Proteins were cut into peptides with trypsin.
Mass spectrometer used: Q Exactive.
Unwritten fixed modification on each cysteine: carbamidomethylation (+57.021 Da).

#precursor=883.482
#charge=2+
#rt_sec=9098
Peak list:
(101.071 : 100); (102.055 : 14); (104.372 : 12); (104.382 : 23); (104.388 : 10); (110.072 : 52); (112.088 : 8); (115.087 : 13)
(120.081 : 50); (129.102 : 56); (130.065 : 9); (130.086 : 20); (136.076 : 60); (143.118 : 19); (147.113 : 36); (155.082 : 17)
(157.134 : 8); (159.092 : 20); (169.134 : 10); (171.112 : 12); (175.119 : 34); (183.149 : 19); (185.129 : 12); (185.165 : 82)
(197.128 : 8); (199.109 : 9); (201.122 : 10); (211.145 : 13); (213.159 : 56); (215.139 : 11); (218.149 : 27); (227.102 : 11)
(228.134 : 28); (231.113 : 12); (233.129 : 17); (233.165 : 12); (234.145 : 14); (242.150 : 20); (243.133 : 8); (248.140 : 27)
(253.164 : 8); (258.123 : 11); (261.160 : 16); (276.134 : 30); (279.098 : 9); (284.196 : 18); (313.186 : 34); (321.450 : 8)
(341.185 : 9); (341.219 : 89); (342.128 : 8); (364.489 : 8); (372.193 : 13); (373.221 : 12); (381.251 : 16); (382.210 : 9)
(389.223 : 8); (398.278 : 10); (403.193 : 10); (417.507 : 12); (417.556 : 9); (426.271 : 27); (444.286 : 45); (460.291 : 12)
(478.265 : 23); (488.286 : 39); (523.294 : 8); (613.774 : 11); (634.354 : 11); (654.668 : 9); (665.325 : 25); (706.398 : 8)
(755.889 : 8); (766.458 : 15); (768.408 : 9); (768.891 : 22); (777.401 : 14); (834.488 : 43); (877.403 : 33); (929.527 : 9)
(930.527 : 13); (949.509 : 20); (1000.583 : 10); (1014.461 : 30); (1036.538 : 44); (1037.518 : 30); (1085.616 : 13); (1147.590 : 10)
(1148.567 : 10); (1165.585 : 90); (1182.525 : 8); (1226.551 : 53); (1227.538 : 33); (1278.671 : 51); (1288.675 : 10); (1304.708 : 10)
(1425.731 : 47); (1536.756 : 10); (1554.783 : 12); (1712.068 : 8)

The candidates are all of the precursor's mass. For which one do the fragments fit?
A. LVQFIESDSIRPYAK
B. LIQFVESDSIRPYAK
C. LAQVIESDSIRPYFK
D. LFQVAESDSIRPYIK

Result: A, LVQFIESDSIRPYAK. Matched b and y ions by option: 14 for A, 8 for B, 3 for C and 5 for D.

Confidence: very strong
Fragment ions: 101.071: Imm-Q | 1165.585: y10 | 341.219: b3 | 185.165: a2 | 136.076: Imm-Y | 213.159: b2 | 129.102: y1-H2O | 1278.671: y11 | 120.081: Imm-F | 1425.731: y12 | 1036.538: y9 | 834.488: y7 | 488.286: b4 | 147.113: y1 | 218.149: y2 | 478.265: y4 | 768.891: y13-NH3(2+) | 130.086: y1-NH3 | 949.509: y8 | 777.401: y13(2+) | 102.055: Imm-E | 460.291: a4 | 201.122: y2-NH3 | 1148.567: y10-NH3 | 1288.675: b11 | 1536.756: y13-NH3 | 112.088: Imm-R-NH3
Likely interfering peptide: AALGLLPDHPDYEPTR, 2+, precursor 882.95. Ions: 175.119: y1 | 313.186: b4 | 373.221: y3 | 426.271: b5 | 665.325: y5 | 877.403: y7 | 1014.461: y8